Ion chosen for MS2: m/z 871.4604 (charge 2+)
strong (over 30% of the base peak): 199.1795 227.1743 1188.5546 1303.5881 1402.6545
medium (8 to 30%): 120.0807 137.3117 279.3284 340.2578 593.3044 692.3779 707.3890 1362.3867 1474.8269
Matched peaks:
  1402.65 y12
  227.17 b2
  340.26 b3
  199.18 a2
Sequences that fit:
* LILKPEENALTDEEK	60%
* none of these	40%

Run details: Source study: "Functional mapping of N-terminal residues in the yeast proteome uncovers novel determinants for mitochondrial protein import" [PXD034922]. Derived from Saccharomyces cerevisiae. The sample: strain: BY4741; material: cells; genotype: ARD1-protein A tagged; treatment: bait Ard1p (NatA); extract: IgG affinity purification of translating ribosomes (sel-TRAP). The protease here was trypsin. MS2 spectra: HCD, acquired on Q Exactive.